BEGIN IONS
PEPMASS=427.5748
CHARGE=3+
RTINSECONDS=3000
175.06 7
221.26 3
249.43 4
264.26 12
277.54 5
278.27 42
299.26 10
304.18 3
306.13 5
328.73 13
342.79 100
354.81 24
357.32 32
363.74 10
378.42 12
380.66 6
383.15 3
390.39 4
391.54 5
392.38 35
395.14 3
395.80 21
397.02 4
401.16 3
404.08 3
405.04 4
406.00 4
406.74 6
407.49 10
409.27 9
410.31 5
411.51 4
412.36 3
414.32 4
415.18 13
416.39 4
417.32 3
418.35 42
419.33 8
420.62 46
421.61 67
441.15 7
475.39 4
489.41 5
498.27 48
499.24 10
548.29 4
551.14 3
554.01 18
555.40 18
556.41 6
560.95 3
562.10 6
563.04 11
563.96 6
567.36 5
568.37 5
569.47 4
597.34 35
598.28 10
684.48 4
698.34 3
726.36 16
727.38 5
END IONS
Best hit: (tmtpro)-LHEVGHER - 99%
Mods: a TMTpro tag on the N-terminus | Matched intensity: 69% | Bond coverage: 7 of 7 | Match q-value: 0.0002 | Organism: Homo sapiens
Peak annotations:
mz,ion
342.79,b3(2+)
421.61,prec-H2O(3+)
498.27,y4
420.62,b5(2+)
418.35,b1
278.27,b2(2+)
597.34,y5
392.38,b4(2+)
354.81,y6-H2O(2+)
555.40,b2
554.01,b7(2+)
726.36,y6
598.28,y5+i
363.74,y6(2+)
499.24,y4+i
299.26,y5(2+)
419.33,b1+i
175.06,y1
441.15,y3
556.41,b2+i
727.38,y6+i
684.48,b3
390.39,a1
304.18,y2

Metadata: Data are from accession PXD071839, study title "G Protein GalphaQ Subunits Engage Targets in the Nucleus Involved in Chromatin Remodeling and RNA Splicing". Sample species: Homo sapiens. Sample conditions: strain: HEK293A; material: cells; extract: streptavidin pulldown of biotinylated proteins; multiplexed conditions: Galphaq(Q209L)-TurboID, Galphaq(wild type)-TurboID, TurboID-CaaX control. Digestion: trypsin. Measured on Orbitrap Fusion (CID). Expect fragment mass errors of up to 0.5 m/z.